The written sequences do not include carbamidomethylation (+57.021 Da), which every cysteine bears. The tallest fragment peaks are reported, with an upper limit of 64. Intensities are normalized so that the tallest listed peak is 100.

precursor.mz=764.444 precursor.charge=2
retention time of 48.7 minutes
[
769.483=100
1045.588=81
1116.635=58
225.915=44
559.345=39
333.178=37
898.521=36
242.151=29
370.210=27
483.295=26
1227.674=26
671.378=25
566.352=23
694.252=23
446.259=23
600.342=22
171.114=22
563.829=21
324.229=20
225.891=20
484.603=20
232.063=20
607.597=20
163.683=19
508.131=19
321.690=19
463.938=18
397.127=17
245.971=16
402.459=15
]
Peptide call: LGLQAFEPILIEGK (firm)
Modifications: none; Explained intensity: 62%; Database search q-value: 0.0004; Observed mass: 1526.873 Da
Fragment matches:
* 333.178 = y3 +EGK
* 446.259 = y4 +I
* 559.345 = y5 +L
* 769.483 = y7 +PI
* 898.521 = y8 +E
* 1045.588 = y9 +F
* 1116.635 = y10 +A
* 171.114 = b2 +LG
* 483.295 = b5 +LQA
* 1227.674 = y11-NH3
* 242.151 = internal-LQ
* 324.229 = internal-PIL
* 370.210 = internal-GLQA
* 566.352 = internal-PILIE

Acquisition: SDS lysis with sonication, acetone precipitation, solubilisation in urea, RapiGest or deoxycholate, reduction and alkylation, trypsin digestion, C18 desalting, PTMScan acetyl-lysine immunoaffinity enrichment, LC-MS/MS on a Q Exactive HF. Enzyme: trypsin. Mass spectrometer Q Exactive HF, fragmentation HCD.